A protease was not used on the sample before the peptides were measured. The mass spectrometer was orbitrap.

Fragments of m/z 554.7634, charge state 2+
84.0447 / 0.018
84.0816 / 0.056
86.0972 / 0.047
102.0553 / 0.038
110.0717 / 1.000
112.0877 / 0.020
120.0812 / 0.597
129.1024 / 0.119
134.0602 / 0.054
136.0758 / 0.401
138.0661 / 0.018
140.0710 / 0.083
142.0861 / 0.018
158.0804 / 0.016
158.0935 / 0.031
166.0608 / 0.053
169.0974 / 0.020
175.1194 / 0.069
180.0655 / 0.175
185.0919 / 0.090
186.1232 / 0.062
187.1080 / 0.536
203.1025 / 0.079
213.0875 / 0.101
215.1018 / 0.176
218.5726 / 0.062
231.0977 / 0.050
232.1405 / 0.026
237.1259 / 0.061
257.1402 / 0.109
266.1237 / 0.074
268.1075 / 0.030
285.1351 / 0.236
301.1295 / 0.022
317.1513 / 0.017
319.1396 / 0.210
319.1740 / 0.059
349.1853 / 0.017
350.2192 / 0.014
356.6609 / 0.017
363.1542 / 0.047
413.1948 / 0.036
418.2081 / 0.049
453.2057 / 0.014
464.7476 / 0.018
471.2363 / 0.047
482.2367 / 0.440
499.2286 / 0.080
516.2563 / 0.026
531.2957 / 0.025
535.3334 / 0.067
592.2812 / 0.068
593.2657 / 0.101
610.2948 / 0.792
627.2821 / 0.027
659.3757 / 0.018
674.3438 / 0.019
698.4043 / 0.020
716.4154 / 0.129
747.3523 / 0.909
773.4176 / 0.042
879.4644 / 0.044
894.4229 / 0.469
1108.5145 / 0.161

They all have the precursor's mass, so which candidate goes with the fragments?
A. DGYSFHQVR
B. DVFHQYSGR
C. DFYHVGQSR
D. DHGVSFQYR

B

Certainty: very high
Fragment ions: 175.1194 is y1 | 232.1405 is y2 | 319.1740 is y3 | 482.2367 is y4 | 610.2948 is y5 | 747.3523 is y6 | 894.4229 is y7 | 215.1018 is b2 | 499.2286 is b4 | 627.2821 is b5 | 158.0935 is y1-NH3 | 592.2812 is y5-H2O | 593.2657 is y5-NH3 | 187.1080 is a2 | 471.2363 is a4 | 1108.5145 is precursor | 257.1402 is int FH-CO | 266.1237 is int HQ | 285.1351 is int FH | 413.1948 is int FHQ | 84.0447 is immonium Q-NH3 | 110.0717 is immonium H | 112.0877 is immonium R-NH3 | 120.0812 is immonium F | 136.0758 is immonium Y